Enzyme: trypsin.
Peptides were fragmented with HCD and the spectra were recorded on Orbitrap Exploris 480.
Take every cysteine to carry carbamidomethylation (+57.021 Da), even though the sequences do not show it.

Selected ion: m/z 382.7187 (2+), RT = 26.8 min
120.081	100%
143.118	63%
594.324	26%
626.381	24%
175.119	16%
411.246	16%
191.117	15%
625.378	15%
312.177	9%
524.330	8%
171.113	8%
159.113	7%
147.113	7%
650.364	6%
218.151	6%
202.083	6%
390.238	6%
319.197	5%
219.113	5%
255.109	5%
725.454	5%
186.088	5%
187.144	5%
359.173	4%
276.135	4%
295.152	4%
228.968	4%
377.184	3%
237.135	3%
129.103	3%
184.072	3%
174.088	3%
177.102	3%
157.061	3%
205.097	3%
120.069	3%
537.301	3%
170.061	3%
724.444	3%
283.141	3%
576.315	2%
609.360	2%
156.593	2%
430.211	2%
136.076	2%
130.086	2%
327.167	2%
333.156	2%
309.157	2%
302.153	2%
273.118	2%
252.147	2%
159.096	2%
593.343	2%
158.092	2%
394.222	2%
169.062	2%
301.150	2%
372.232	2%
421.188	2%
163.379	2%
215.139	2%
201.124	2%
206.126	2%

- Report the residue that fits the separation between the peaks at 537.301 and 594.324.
  Here the gap is 57.023, a match for glycine (G) with its residue mass of 57.021.

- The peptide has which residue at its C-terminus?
  Lysine (K)

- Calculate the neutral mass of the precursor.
  The value is 763.423 Da, the product of (m/z − 1.00728) and 2.

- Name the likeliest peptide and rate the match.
  - GIGFATAK, 0.99

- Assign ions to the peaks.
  {"y1": 147.113, "y2": 218.151, "y3": 319.197, "y4": 390.238, "y5": 537.301, "y6": 594.324, "b2": 171.113, "y1-H2O": 129.103, "y1-NH3": 130.086, "y2-NH3": 201.124, "y6-H2O": 576.315, "a2": 143.118, "internal GF-CO": 177.102, "internal FA-CO": 191.117, "internal GF": 205.097, "internal FA": 219.113, "internal GFA": 276.135, "internal GFAT": 377.184, "immonium F": 120.081}

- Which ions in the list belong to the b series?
  b2.

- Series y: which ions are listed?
  y1, y2, y3, y4, y5 and y6.